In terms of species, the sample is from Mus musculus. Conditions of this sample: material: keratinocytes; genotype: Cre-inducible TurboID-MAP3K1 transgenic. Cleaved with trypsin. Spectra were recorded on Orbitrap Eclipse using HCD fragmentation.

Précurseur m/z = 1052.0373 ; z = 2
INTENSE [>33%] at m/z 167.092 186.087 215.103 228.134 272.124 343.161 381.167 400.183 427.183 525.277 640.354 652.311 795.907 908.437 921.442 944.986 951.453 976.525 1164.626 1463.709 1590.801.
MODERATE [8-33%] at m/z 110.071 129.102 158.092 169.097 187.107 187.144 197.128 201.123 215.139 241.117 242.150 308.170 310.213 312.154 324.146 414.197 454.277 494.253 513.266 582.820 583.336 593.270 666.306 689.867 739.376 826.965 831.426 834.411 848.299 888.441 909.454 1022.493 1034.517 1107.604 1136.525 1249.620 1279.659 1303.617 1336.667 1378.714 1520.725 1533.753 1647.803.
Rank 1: VDINAPDVDVRGPDWH(+57.02)LK [moderate, 70%]
Measured neutral mass: 2102.060 Da
Annotated peaks:
m/z 110.071: imm. H
m/z 129.102: y1-H2O
m/z 187.107: a2
m/z 215.103: b2
m/z 312.154: int(PDV)
m/z 343.161: int(DIN)
m/z 414.197: int(DINA)
m/z 427.183: int(PDVD)
m/z 454.277: y3
m/z 494.253: int(WH(+57.02)L)
m/z 513.266: b5
m/z 582.820: y9++
m/z 640.354: y4
m/z 689.867: y11++
m/z 795.907: y13++
m/z 831.426: y14++
m/z 834.411: y6-H2O
m/z 888.441: y15++
m/z 909.454: y7
m/z 921.442: b9-H2O
m/z 944.986: y16++
m/z 1164.626: y9
m/z 1279.659: y10
m/z 1378.714: y11
m/z 1463.709: b14
m/z 1590.801: y13